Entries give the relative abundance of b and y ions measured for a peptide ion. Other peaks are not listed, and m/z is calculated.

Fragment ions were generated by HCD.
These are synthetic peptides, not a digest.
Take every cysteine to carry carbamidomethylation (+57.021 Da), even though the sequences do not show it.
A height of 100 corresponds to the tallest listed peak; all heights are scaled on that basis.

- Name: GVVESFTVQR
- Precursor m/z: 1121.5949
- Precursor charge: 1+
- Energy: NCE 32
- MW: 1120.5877
#m/z (Th)	RelativeIntensity	ion
157.097	4	b2
175.119	68	y1
256.166	15	b3
303.178	12	y2
385.208	20	b4
402.246	13	y3
472.240	15	b5
503.294	11	y4
619.309	12	b6
650.362	12	y5
720.356	23	b7
737.394	100	y6
819.425	7	b8
866.437	5	y7
965.505	3	y8
//

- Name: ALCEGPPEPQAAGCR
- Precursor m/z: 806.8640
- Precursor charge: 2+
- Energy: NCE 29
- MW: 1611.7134
#m/z (Th)	RelativeIntensity	ion
175.119	5	y1
185.128	7	b2
345.159	22	b3
392.171	18	y3
463.208	12	y4
474.202	5	b4
493.230	3	y9²⁺
531.223	6	b5
534.245	10	y5
541.756	100	y10²⁺
570.267	13	y11²⁺
628.276	3	b6
662.304	2	y6
714.803	10	y13²⁺
725.329	2	b7
759.357	77	y7
854.371	10	b8
888.399	6	y8
985.452	32	y9
1079.483	1	b10
1082.505	66	y10
1139.526	61	y11
1221.557	1	b12
1268.569	18	y12
1428.599	4	y13
//

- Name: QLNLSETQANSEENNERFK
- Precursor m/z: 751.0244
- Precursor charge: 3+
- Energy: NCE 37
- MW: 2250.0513
#m/z (Th)	RelativeIntensity	ion
147.113	20	y1
242.150	44	b2
294.181	18	y2
356.193	33	b3
450.282	46	y3
579.325	28	y4
633.789	16	y10²⁺
669.308	15	y11²⁺
693.368	39	y5
733.337	10	y12²⁺
783.861	10	y13²⁺
807.411	77	y6
891.898	8	y15²⁺
936.453	79	y7
1065.496	48	y8
1152.528	97	y9
1266.571	92	y10
1337.608	100	y11
1465.667	18	y12
1566.714	16	y13
//

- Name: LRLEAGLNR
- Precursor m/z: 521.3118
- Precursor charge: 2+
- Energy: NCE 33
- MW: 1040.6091
#m/z (Th)	RelativeIntensity	ion
175.119	54	y1
270.192	19	b2
383.277	4	b3
402.246	4	y3
459.267	15	y4
464.770	13	y8²⁺
512.319	38	b4
530.305	52	y5
583.356	8	b5
640.378	31	b6
659.347	37	y6
753.462	30	b7
772.431	100	y7
867.505	32	b8
//

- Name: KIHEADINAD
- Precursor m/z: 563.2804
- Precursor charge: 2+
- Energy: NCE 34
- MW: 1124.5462
#m/z (Th)	RelativeIntensity	ion
134.045	54	y1
205.082	100	y2
242.186	8	b2
290.166	4	b5²⁺
319.125	19	y3
347.680	81	b6²⁺
379.245	33	b3
404.222	50	b7²⁺
432.209	6	y4
461.243	94	b8²⁺
496.762	27	b9²⁺
508.288	17	b4
579.325	15	b5
694.352	77	b6
807.436	44	b7
884.374	2	y8
921.479	35	b8
//

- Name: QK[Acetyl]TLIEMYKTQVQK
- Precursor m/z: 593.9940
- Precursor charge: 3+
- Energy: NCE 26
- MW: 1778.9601
#m/z (Th)	RelativeIntensity	ion
147.113	10	y1
257.155	1	b4²⁺
275.171	5	y2
299.171	6	b2
366.224	4	y6²⁺
374.240	2	y3
447.756	8	y7²⁺
502.298	1	y4
513.276	13	y8²⁺
577.797	33	y9²⁺
603.346	16	y5
634.339	36	y10²⁺
690.881	39	y11²⁺
703.871	1	b11²⁺
731.441	11	y6
741.405	100	y12²⁺
755.430	2	b6
826.458	8	y13²⁺
894.504	12	y7
1025.545	7	y8
1154.587	6	y9
//